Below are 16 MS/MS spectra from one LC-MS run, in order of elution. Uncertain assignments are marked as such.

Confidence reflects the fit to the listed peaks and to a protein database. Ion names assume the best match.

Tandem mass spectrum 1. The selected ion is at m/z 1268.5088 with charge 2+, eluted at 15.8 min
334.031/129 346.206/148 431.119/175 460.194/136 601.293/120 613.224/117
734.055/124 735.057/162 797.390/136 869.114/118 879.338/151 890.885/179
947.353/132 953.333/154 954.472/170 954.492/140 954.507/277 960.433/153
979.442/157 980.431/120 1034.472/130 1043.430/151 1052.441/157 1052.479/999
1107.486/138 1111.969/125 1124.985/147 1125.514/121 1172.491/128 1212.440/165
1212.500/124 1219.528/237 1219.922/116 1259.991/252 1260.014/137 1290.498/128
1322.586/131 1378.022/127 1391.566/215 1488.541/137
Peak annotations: 346.206 y3 | 960.433 y8-H2O | 947.353 b9-H3PO4 | 1219.528 prec-H3PO4++ | 1259.991 prec-NH3++
Candidate: DTTSDKDDS[Phospho]LGSQQTNEQC[Carbamidomethyl]AQK - speculative / DTTSDKDDSLGS[Phospho]QQTNEQC[Carbamidomethyl]AQK - speculative / DTTSDKDDSLGSQQT[Phospho]NEQC[Carbamidomethyl]AQK - speculative / DTTS[Phospho]DKDDSLGSQQTNEQC[Carbamidomethyl]AQK - speculative
Positional isomers that this scan does not fully resolve.
Neutral mass: 2535.003 Da

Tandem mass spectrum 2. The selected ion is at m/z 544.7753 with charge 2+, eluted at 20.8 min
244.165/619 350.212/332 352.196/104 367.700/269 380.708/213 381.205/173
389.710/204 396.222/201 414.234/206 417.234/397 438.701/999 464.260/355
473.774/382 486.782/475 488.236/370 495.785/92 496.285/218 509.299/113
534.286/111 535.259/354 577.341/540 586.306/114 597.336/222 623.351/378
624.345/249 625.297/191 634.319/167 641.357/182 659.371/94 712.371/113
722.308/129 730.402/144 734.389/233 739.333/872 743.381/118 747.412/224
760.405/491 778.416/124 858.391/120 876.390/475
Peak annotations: 244.165 y2 | 625.297 y5 | 739.333 y6 | 876.390 y7 | 438.701 y7++ | 488.236 y8++ | 350.212 b3 | 464.260 b4 | 577.341 b5 | 414.234 y4-H3PO4 | 641.357 y6-H3PO4 | 722.308 y6-NH3 | 778.416 y7-H3PO4 | 858.391 y7-H2O | 389.710 y7-H3PO4++ | 747.412 b7-H3PO4 | 495.785 prec-H3PO4++
Candidate: LVHNLTS[Phospho]PK - good
Theoretical neutral mass: 1087.5427 Da
Precursor mass error: -6.1 ppm
Bonds covered: 6 of 8
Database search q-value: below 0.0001
Neutral mass: 1087.536 Da
Residues the ladder does not order: T6-S7, P8-K9

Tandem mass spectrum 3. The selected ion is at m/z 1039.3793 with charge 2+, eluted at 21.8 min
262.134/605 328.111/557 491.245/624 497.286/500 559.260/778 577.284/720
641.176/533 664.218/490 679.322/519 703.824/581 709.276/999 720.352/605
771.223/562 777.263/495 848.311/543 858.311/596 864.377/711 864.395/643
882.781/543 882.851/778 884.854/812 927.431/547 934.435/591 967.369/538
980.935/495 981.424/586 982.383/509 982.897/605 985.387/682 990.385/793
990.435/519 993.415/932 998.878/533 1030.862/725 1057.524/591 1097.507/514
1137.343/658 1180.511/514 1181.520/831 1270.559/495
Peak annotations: 577.284 y5 | 864.395 y8 | 641.176 b5 | 882.851 y16-H2O++ | 858.311 b8-H3PO4 | 990.385 prec-H3PO4++ | 1030.862 prec-NH3++
Candidate: S[Phospho]QEESEEGEEDATSEVDK - tentative / SQEES[Phospho]EEGEEDATSEVDK - speculative
Positional isomers that this scan does not fully resolve.
Neutral mass: 2076.744 Da

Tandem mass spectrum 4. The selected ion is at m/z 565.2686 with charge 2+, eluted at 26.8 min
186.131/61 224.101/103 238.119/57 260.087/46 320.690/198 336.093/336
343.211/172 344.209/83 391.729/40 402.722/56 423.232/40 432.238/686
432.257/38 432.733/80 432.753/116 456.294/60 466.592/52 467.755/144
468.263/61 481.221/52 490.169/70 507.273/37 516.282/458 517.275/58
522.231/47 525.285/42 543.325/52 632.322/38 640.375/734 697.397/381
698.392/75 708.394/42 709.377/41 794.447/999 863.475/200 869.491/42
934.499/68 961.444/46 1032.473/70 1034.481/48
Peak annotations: 343.211 y3 | 456.294 y4 | 543.325 y5 | 640.375 y6 | 320.690 y6++ | 697.397 y7 | 794.447 y8 | 961.444 y9 | 481.221 y9++ | 1032.473 y10 | 336.093 b3 | 490.169 b5 | 863.475 y9-H3PO4 | 432.238 y9-H3PO4++ | 934.499 y10-H3PO4 | 467.755 y10-H3PO4++ | 238.119 b3-H3PO4 | 516.282 prec-H3PO4++
Candidate: PAS[Phospho]PGPSLPAR - good
Theoretical neutral mass: 1128.5329 Da
Precursor mass error: -9.0 ppm
Bonds covered: 8 of 10
Neutral mass: 1128.523 Da
Residues the ladder does not order: P9-R11

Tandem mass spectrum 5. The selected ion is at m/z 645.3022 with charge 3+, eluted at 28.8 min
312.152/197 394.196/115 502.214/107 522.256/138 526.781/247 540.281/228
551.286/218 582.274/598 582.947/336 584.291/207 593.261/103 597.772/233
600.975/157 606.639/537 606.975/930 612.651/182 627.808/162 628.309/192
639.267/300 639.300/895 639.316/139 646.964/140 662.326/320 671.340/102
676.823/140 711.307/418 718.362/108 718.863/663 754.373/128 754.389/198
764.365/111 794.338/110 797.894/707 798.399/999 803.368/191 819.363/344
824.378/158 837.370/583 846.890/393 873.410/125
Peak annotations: 526.781 y10++ | 584.291 y11++ | 627.808 y12++ | 711.307 y13++ | 803.368 y15++ | 846.890 y16++ | 662.326 y13-H3PO4++ | 718.863 y14-H3PO4++ | 754.389 y15-H3PO4++ | 797.894 y16-H3PO4++ | 312.152 b3-NH3 | 612.651 prec-H3PO4+++ | 639.300 prec-H2O+++ | 628.309 y12++ isotope | 798.399 y16-H3PO4++ isotope
Candidate: QLSALS[Phospho]SDGEGQGRPVPR - good
Theoretical neutral mass: 1932.9055 Da
Precursor mass error: -10.7 ppm
Bonds covered: 6 of 17
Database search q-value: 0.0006
Neutral mass: 1932.885 Da
Residues the ladder does not order: Q1-L2, A4-L5, G9-R18

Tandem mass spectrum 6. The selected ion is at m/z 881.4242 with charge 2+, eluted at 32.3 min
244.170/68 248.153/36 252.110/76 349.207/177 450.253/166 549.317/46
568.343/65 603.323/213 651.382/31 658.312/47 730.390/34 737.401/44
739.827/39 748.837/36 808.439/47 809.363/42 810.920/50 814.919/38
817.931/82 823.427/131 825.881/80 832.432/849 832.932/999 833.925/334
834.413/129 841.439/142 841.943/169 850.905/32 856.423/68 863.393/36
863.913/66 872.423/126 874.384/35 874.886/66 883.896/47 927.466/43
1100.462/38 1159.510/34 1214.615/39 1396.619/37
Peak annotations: 349.207 y3 | 450.253 y4 | 549.317 y5 | 737.401 y7 | 808.439 y8 | 1159.510 y11 | 658.312 y12++ | 603.323 b5 | 730.390 y14-H3PO4++ | 856.423 b8-H3PO4 | 927.466 b9-H3PO4 | 1214.615 b12-H3PO4 | 1396.619 b13-NH3 | 748.837 b14-H2O++ | 832.432 prec-H3PO4++ | 872.423 prec-H2O++ | 832.932 prec-H3PO4++ isotope
Candidate: GFLERPSS[Phospho]ASTVTTTK - tentative / GFLERPS[Phospho]SASTVTTTK - tentative
Positional isomers that this scan does not fully resolve.
Neutral mass: 1760.834 Da

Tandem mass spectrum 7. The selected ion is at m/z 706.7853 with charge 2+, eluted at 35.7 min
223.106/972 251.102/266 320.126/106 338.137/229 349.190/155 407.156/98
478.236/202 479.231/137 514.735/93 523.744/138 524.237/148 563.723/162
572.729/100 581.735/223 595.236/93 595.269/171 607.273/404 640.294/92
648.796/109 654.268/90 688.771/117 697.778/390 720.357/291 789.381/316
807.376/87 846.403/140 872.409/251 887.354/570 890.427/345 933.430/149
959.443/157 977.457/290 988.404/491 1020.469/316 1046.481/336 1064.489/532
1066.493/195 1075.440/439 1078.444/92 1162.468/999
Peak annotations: 349.190 y3 | 478.236 y4 | 607.273 y5 | 720.357 y6 | 887.354 y7 | 988.404 y8 | 1075.440 y9 | 1162.468 y10 | 581.735 y10++ | 251.102 b2 | 338.137 b3 | 789.381 y7-H3PO4 | 890.427 y8-H3PO4 | 977.457 y9-H3PO4 | 1064.489 y10-H3PO4 | 572.729 y10-H2O++ | 654.268 y11-H2O++ | 320.126 b3-H2O | 407.156 b4-H2O | 595.236 b6-H3PO4 | 223.106 a2 | 697.778 prec-H2O++
Candidate: SYSSTS[Phospho]IEEAMK - firm
Theoretical neutral mass: 1411.5578 Da
Precursor mass error: -1.3 ppm
Bonds covered: 8 of 11
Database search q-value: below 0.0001
Neutral mass: 1411.556 Da
Residues the ladder does not order: S1-Y2, A10-K12

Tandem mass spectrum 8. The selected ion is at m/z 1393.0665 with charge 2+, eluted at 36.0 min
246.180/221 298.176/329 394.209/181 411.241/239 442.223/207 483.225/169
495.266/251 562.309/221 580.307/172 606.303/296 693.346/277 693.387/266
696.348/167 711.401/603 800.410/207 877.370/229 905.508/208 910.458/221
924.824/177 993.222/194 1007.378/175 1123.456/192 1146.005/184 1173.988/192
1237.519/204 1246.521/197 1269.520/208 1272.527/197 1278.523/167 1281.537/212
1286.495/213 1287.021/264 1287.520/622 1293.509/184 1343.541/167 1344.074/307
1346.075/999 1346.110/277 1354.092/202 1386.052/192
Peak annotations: 606.303 y5 | 693.346 y6 | 1286.495 y22++ | 1343.541 y23++ | 711.401 b7 | 1237.519 y22-H3PO4++ | 580.307 b6-H2O | 693.387 b7-H2O | 910.458 b9-NH3 | 1344.074 prec-H3PO4++ | 298.176 internal PVT
Candidate: VNPVTSLSENYTC[Carbamidomethyl]SDS[Phospho]EESSEKDK - speculative / VNPVTSLSENYTC[Carbamidomethyl]S[Phospho]DSEESSEKDK - speculative
Positional isomers that this scan does not fully resolve.
Neutral mass: 2784.118 Da

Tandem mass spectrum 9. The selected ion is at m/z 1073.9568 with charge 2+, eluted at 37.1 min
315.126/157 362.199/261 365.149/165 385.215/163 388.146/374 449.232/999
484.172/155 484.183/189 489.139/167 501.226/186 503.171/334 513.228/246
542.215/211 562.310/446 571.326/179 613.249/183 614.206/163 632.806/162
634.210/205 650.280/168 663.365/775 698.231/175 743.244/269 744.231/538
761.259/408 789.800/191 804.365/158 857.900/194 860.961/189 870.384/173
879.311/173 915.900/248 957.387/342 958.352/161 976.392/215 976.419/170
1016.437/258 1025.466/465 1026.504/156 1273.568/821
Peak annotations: 362.199 y3 | 449.232 y4 | 562.310 y5 | 663.365 y6 | 1273.568 y11 | 388.146 b4 | 503.171 b5 | 761.259 b7 | 614.206 b6-H2O | 743.244 b7-H2O | 744.231 b7-NH3 | 957.387 b9-H2O | 958.352 b9-NH3
Candidate: NSADDEELTNDS[Phospho]LTLSQSK - fair / NSADDEELT[Phospho]NDSLTLSQSK - speculative
Positional isomers that this scan does not fully resolve.
Neutral mass: 2145.899 Da

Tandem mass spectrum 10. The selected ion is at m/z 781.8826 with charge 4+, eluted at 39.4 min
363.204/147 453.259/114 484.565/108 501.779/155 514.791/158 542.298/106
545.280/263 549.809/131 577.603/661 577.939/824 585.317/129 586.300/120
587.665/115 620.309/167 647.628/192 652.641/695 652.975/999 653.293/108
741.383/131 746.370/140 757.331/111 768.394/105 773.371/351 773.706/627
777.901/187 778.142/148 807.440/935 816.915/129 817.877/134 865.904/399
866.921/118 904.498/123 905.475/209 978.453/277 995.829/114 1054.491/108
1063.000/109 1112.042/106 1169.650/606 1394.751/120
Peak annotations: 586.300 y10++ | 865.904 y15++ | 577.603 y15+++ | 978.453 y17++ | 652.641 y17+++ | 773.371 y21+++ | 746.370 y28++++ | 542.298 b6 | 807.440 b9 | 904.498 b10 | 549.809 b12++ | 1169.650 b13 | 585.317 b13++ | 1394.751 b15 | 768.394 y14-H3PO4++ | 816.915 y15-H3PO4++ | 363.204 internal PPAP | 577.939 y15+++ isotope | 652.975 y17+++ isotope | 773.706 y21+++ isotope
Candidate: AATAARPPAPPPAPQPPS[Phospho]PTPS[Phospho]PPRPTLAR - tentative / AATAARPPAPPPAPQPPSPT[Phospho]PS[Phospho]PPRPTLAR - speculative / AATAARPPAPPPAPQPPS[Phospho]PTPSPPRPT[Phospho]LAR - speculative
Positional isomers that this scan does not fully resolve.
Neutral mass: 3123.501 Da

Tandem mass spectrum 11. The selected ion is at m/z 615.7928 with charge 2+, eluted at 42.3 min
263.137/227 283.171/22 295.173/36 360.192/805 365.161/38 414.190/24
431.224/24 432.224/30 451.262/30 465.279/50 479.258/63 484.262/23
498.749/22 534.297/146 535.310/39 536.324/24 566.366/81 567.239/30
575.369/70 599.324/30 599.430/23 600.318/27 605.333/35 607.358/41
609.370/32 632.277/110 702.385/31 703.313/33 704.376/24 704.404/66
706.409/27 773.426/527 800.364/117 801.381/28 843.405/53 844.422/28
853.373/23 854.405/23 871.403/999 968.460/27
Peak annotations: -
Candidate: no peptide assigned
Neutral mass: 1229.571 Da

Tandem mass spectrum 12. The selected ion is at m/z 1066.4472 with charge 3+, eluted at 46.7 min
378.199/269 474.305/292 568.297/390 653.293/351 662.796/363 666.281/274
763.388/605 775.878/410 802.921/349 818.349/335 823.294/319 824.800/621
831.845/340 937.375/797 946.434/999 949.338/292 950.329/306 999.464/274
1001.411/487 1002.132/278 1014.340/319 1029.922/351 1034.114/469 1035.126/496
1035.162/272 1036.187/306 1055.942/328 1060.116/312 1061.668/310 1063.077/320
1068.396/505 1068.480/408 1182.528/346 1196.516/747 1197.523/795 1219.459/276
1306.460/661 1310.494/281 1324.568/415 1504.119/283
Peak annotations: 474.305 y4 | 763.388 y7 | 1196.516 y11 | 1324.568 y12 | 662.796 y12++ | 775.878 y14++ | 946.434 y17++ | 949.338 b8 | 1306.460 b11 | 666.281 b6-H3PO4 | 568.297 internal PEDLI | 1197.523 y11 isotope
Candidate: QEQS[Phospho]PNANNDQPEDLIQGC[Carbamidomethyl]SESDSSVLR - good
Theoretical neutral mass: 3196.3252 Da
Precursor mass error: -1.7 ppm
Bonds covered: 7 of 27
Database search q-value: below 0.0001
Neutral mass: 3196.320 Da
Residues the ladder does not order: Q1-N8, N9-Q11, P12-D14, G18-E21, S22-S24, S25-R28

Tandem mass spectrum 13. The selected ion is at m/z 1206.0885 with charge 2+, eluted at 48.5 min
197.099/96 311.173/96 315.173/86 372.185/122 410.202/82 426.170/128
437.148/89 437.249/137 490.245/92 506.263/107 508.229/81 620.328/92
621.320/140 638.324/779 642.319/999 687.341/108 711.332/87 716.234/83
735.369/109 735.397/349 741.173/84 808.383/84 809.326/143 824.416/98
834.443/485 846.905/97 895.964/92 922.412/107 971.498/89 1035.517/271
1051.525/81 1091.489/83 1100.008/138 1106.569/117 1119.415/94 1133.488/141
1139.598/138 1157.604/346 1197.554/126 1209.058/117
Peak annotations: 642.319 y6 | 809.326 y7 | 922.412 y8 | 1133.488 y10 | 1100.008 y20++ | 437.249 b4 | 638.324 b6 | 735.369 b7 | 834.443 b8 | 711.332 y7-H3PO4 | 824.416 y8-H3PO4 | 1035.517 y10-H3PO4 | 1106.569 y11-H3PO4 | 1091.489 y20-NH3++ | 506.263 b5-H2O | 311.173 internal NPV | 426.170 internal HSSN
Candidate: VLHSSNPVPLYAPNLS[Phospho]PPADSR - good
Theoretical neutral mass: 2410.1682 Da
Precursor mass error: -2.4 ppm
Bonds covered: 9 of 21
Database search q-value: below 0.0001
Neutral mass: 2410.162 Da
Residues the ladder does not order: V1-L2, H3-S4, S5-N6, P9-A12, P13-N14, P17-R22

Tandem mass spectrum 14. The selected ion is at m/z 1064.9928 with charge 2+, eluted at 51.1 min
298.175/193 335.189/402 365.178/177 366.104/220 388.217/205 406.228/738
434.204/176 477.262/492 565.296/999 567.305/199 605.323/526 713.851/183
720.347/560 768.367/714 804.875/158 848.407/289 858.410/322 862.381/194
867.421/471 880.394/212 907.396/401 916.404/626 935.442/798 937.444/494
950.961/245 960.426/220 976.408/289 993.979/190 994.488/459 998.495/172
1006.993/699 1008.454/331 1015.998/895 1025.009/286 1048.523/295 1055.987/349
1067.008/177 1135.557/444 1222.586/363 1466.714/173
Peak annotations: 335.189 y3 | 406.228 y4 | 477.262 y5 | 605.323 y6 | 720.347 y7 | 848.407 y8 | 935.442 y9 | 1048.523 y10 | 1135.557 y11 | 1222.586 y12 | 1466.714 y14 | 916.404 y17++ | 1008.454 y19++ | 298.175 b3 | 907.396 b8 | 388.217 y4-H2O | 768.367 y15-H3PO4++ | 867.421 y17-H3PO4++ | 565.296 b6-H3PO4 | 976.408 b9-H2O | 1015.998 prec-H3PO4++ | 1055.987 prec-H2O++ | 366.104 internal PTS[Phospho]
Candidate: LPSPTS[Phospho]PFSSLSQDQAATSK - firm
Theoretical neutral mass: 2127.9725 Da
Precursor mass error: -0.7 ppm
Bonds covered: 13 of 19
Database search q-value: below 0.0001
Neutral mass: 2127.971 Da
Residues the ladder does not order: P2-S3, P4-S6, P7-F8, T18-K20

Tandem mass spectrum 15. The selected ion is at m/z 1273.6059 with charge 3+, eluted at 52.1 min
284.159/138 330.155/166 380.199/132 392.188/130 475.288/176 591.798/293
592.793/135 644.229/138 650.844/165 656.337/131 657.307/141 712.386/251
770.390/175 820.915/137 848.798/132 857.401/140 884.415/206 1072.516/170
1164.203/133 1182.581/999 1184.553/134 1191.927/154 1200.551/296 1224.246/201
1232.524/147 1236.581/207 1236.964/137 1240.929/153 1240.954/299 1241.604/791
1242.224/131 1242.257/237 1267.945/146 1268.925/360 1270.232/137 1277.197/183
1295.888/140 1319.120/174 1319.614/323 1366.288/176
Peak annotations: 1182.581 y12 | 591.798 y12++ | 712.386 y14++ | 380.199 b3 | 884.415 b7 | 1200.551 b10 | 657.307 b11++ | 857.401 b15++ | 1319.120 b23++ | 1240.954 prec-H3PO4+++ | 1267.945 prec-NH3+++ | 1319.614 b23++ isotope
Candidate: KHNLFEDNMALPSESVSS[Phospho]LTDLKPPTGSNQASPAR - speculative / KHNLFEDNMALPSESVS[Phospho]SLTDLKPPTGSNQASPAR - speculative / KHNLFEDNMALPS[Phospho]ESVSSLTDLKPPTGSNQASPAR - speculative / KHNLFEDNMALPSESVSSLT[Phospho]DLKPPTGSNQASPAR - speculative
Positional isomers that this scan does not fully resolve.
Neutral mass: 3817.796 Da

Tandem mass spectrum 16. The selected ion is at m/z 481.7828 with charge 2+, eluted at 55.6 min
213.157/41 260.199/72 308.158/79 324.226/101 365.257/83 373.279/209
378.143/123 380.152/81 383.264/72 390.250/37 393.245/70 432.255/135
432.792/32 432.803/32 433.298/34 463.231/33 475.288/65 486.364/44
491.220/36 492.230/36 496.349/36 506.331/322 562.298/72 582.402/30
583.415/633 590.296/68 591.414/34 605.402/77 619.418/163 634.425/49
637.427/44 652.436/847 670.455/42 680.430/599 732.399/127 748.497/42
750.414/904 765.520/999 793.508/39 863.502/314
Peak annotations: 260.199 y2 | 373.279 y3 | 486.364 y4 | 583.415 y5 | 750.414 y6 | 863.502 y7 | 432.255 y7++ | 213.157 b2 | 380.152 b3 | 590.296 b5 | 652.436 y6-H3PO4 | 732.399 y6-H2O | 765.520 y7-H3PO4 | 383.264 y7-H3PO4++ | 605.402 b6-H3PO4 | 562.298 a5 | 432.803 prec-H3PO4++ | 324.226 internal PLI | 378.143 internal LS[Phospho]P
Candidate: VLS[Phospho]PLIIK - firm
Theoretical neutral mass: 961.5613 Da
Precursor mass error: -10.7 ppm
Bonds covered: 6 of 7
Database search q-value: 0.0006
Neutral mass: 961.551 Da
Residues the ladder does not order: I7-K8

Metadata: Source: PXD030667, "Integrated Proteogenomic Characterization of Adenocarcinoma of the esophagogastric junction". The sample comes from Homo sapiens. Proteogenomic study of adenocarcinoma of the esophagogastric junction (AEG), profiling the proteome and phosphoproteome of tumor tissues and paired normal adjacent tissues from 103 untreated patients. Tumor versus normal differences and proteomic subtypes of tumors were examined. Enzyme used for proteolysis: trypsin. Instrument for these spectra: autoflex.